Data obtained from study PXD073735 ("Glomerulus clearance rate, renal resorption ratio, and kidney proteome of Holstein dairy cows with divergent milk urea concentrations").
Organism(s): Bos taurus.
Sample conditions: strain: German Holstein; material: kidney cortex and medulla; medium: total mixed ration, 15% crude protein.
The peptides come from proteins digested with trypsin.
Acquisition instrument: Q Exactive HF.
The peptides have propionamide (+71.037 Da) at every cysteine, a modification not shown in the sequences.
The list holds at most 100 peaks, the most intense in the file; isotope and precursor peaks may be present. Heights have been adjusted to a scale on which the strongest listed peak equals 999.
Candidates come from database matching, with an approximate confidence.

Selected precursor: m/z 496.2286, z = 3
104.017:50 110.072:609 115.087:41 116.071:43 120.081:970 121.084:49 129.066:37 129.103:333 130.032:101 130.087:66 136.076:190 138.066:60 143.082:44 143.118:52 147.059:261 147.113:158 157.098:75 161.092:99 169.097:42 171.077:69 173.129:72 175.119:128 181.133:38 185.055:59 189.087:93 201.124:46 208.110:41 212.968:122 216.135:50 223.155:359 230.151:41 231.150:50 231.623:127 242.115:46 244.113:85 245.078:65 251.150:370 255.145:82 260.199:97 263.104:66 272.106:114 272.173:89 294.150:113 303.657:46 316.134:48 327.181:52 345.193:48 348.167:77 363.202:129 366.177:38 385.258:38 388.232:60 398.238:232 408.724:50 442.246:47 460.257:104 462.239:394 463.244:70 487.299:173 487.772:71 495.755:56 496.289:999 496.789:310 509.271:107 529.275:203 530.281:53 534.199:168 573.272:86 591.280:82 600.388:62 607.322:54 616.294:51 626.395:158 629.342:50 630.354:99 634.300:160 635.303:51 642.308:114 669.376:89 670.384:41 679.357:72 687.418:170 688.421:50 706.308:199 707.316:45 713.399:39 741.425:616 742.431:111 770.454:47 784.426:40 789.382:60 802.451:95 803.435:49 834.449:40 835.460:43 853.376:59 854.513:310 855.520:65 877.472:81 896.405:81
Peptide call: KSFPCFDEPAM[Oxidation]K - 0.99
Chemical formula: C66H99N15O20S2
Theoretical neutral mass: 1485.6632 Da
Precursor mass error: +0.5 ppm
Matched intensity: 33%
Cleavages seen: 9 of 11
Neutral mass: 1485.664 Da
Annotation: y1 at 147.113, y2 at 294.150, y4 at 462.239, y4^2+ at 231.623, y5 at 591.280, y6 at 706.308, y7 at 853.376, b2 at 216.135, b3 at 363.202, b4 at 460.257, b5 at 634.300, b7 at 896.405, y1-H2O at 129.103, y1-NH3 at 130.087, y2-CH4SO at 230.151, y4-CH4SO at 398.238, y5-H2O at 573.272, y6-CH4SO at 642.308, y7-CH4SO at 789.382, b3-H2O at 345.193, b4-H2O at 442.246, b5-H2O at 616.294, int PAM[Oxidation] at 316.134, int PCFD at 534.199, imm. F at 120.081, imm. F M+1 at 121.084, y4 M+1 at 463.244, b5 M+1 at 635.303, y6 M+1 at 707.316
Looks chimeric with: HLDQIIPR [z=2] - y1 at 175.119, b2 at 251.150, y2 at 272.173, b3 at 366.177, y3 at 385.258, b5 at 607.322, y5 at 626.395, y6 at 741.425, y7 at 854.513